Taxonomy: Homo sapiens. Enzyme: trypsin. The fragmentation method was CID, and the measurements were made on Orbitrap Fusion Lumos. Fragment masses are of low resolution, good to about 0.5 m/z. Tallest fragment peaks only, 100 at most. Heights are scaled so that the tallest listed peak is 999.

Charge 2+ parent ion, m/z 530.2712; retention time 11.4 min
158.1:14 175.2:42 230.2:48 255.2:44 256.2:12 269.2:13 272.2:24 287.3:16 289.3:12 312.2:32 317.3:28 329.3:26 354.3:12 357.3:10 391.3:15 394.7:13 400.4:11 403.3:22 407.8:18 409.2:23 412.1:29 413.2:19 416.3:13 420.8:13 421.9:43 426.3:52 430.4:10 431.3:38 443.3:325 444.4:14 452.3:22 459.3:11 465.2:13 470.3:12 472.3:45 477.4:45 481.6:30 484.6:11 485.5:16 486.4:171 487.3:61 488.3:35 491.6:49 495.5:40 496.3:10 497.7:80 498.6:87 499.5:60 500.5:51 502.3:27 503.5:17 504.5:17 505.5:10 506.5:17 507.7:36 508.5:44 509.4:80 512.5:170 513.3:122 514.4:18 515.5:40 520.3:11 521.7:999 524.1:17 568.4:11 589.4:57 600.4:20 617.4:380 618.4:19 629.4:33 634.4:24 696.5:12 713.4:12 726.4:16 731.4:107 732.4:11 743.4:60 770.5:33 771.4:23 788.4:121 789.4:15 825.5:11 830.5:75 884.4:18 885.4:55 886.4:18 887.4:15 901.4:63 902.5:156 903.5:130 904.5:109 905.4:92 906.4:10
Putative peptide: (tmt)-SNGENGPR (very high, 99%)
PTMs: a TMT 6/10/11-plex tag on the N-terminus | Chemical formula: C39[13C]4H71N14[15N]O16 | Error: -2.8 ppm | Share of listed intensity explained: 50% | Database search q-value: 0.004 | From protein: TBC1 domain family member 10A (TBC1D10A, Q9BXI6) | Location: 4-11 | Organism: Homo sapiens
Peak annotations: 175.2: y1, 272.2: y2, 329.3: y3, 443.3: y4, 629.4: y6, 743.4: y7, 317.3: b1, 431.3: b2, 488.3: b3, 617.4: b4, 731.4: b5, 788.4: b6, 885.4: b7, 255.2: y2-NH3, 312.2: y3-NH3, 426.3: y4-NH3, 770.5: b6-H2O, 403.3: a2, 589.4: a4, 521.7: precursor-H2O++, 444.4: y4 iso1, 618.4: b4 iso1, 732.4: b5 iso1, 789.4: b6 iso1, 886.4: b7 iso1